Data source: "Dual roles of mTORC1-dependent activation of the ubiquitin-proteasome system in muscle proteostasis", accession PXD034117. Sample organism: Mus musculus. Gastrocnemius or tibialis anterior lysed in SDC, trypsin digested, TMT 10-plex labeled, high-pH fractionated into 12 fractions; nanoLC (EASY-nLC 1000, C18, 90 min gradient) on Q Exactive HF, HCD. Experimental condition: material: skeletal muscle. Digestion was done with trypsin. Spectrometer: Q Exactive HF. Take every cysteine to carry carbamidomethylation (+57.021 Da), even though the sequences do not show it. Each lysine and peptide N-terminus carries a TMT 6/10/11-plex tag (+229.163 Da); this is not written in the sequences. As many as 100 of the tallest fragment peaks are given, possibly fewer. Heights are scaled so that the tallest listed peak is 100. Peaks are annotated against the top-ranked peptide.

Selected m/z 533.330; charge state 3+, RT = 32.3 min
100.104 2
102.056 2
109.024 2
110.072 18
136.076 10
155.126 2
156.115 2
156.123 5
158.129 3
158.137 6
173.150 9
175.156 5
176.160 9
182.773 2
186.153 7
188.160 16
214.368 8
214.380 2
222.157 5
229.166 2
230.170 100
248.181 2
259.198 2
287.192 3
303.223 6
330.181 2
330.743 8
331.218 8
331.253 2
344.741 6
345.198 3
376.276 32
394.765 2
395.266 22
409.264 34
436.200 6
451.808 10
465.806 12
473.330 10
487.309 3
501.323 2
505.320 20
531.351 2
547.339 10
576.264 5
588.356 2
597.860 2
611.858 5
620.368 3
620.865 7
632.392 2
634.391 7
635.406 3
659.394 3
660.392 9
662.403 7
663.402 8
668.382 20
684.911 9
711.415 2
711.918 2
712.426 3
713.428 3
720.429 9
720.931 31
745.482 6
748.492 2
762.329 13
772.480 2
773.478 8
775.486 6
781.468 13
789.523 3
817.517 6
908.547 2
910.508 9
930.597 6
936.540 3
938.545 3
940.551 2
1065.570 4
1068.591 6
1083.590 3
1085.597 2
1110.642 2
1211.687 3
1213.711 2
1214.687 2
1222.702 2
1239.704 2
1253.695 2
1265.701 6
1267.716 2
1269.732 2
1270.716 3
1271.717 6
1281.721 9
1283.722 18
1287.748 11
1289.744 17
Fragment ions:
| m/z | ion |
|---|---|
| 102.056 | imm(E) |
| 136.076 | imm(Y) |
| 230.170 | whole tag |
| 303.223 | a1 |
| 331.218 | b1 |
| 344.741 | b2++ |
| 376.276 | y1 |
| 409.264 | b3++ |
| 465.806 | b4++ |
| 487.309 | y2-H2O |
| 505.320 | y2 |
| 547.339 | b5++ |
| 611.858 | b6++ |
| 634.391 | y6++ |
| 668.382 | y3 |
| 781.468 | y4 |
| 789.523 | a3 |
| 817.517 | b3 |
| 910.508 | y5 |
| 930.597 | b4 |
| 1222.702 | b6 |
Assignment: TKELYEK
How sure: 0.90
Chemical formula: C65[13C]12H127N12[15N]3O20; Calculated mass: 1596.9695 Da; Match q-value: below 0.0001; Precursor neutral mass: 1596.968 Da